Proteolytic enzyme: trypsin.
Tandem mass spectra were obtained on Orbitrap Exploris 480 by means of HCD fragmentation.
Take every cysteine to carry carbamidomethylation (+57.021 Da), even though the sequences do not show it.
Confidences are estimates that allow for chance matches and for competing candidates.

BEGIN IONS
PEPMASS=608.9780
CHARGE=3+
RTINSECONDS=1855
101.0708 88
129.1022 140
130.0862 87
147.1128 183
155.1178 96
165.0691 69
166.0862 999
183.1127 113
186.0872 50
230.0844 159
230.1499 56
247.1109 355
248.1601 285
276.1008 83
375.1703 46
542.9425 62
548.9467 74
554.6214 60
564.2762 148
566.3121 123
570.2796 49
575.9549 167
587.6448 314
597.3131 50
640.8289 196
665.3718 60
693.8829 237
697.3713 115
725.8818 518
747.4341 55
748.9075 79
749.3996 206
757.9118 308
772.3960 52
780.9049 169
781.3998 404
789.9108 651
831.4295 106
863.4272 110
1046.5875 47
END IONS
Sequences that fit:
1) VM[+15.9949]QGLSM[+15.9949]AIDRETITK	very high
PTMs: oxidation on M2 and oxidation on M7; Mass error: +0.0 ppm; Precursor neutral mass: 1823.912 Da
Fragment assignments: {"789.9108": "y14 2+", "725.8818": "y13 2+", "781.3998": "y14-NH3 2+", "247.1109": "b2", "587.6448": "prec-CH4SO 3+", "757.9118": "y14-CH4SO 2+", "248.1601": "y2", "693.8829": "y13-CH4SO 2+", "640.8289": "y11 2+", "147.1128": "y1", "780.9049": "y14-H2O 2+", "575.9549": "y15 3+", "129.1022": "y1-H2O", "697.3713": "y12 2+", "183.1127": "b2-CH4SO", "863.4272": "y15 2+", "831.4295": "y15-CH4SO 2+", "101.0708": "imm(Q)", "130.0862": "y1-NH3", "276.1008": "int M[+15.9949]Q", "665.3718": "y12-CH4SO 2+", "230.1499": "y2-H2O", "747.4341": "y6", "186.0872": "int QG", "597.3131": "y10 2+", "1046.5875": "y9", "375.1703": "b3"}